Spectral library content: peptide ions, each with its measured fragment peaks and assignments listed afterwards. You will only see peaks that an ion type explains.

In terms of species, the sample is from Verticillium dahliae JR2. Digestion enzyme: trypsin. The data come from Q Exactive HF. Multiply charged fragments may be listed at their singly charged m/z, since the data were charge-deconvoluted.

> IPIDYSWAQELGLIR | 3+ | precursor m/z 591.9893
159.092	247	immonium W
175.118	184	y1
183.150	40	a2
200.103	42	internal AQ
211.144	91	b2
271.176	114	y2-NH3
288.203	119	y2
326.171	299	internal PID
401.288	92	y3
405.745	97	y7-H2O²⁺
439.255	34	b4
441.284	33	y4-NH3
458.309	999	y4
489.235	45	internal PIDY
571.393	693	y5
576.271	50	internal PIDYS
671.343	33	b6-H2O
682.422	40	y6-H2O
689.349	49	b6
700.438	583	y6
762.346	84	internal PIDYSW
811.464	173	y7-NH3
828.495	280	y7
847.436	34	a7
857.413	35	b7-H2O
875.437	39	b7
899.534	102	y8
946.464	34	b8
Estimated confidence: 0.99